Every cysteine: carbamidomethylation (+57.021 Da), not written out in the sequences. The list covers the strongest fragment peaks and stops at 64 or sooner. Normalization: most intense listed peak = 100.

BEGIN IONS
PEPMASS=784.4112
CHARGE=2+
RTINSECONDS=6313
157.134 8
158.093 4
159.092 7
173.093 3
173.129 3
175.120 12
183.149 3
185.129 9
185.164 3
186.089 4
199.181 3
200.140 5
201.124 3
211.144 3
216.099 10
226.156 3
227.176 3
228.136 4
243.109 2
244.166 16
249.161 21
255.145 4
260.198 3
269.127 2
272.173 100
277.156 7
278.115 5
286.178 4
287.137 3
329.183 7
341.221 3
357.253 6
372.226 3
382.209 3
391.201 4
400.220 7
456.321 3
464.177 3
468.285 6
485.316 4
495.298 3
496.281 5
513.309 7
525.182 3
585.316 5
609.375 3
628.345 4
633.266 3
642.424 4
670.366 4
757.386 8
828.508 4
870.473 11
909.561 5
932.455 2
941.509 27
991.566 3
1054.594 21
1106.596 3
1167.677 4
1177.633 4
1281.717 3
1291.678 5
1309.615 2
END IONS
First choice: IYNADYWSVVLPK (0.99)
Modifications: none; Formula: C76H110N16O20; Calculated mass: 1566.8082 Da; Error: -0.2 ppm; Share of listed intensity explained: 20%; Observed mass: 1566.808 Da; Order taken from the database: I1-Y2, S8-V9, P12-K13
Ion assignments: [(159.092, "immonium W"), (226.156, "y2-H2O"), (244.166, "y2"), (249.161, "a2"), (277.156, "b2"), (357.253, "y3"), (391.201, "b3"), (456.321, "y4"), (642.424, "y6"), (828.508, "y7"), (991.566, "y8"), (1106.596, "y9"), (1177.633, "y10"), (1291.678, "y11")]
Likely interfering peptide: LATNLLALEQLDPR/2 at m/z 783.95, with y1 175.120, b2 185.129, y2 272.173, b3 286.178, b4 400.220, b5 513.309, y5 628.345, y6 757.386, y7 870.473, y8 941.509, y9 1054.594, y10 1167.677, y11 1281.717

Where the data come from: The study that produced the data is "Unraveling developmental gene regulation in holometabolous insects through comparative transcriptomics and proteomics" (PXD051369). The sample was taken from Bombyx mori. Sample conditions: material: whole animal; time: pupa, day 3 post-pupation; stage: pupa. The digestion used trypsin. The peptide ions were fragmented by HCD; the mass spectrometer was Orbitrap Exploris 480.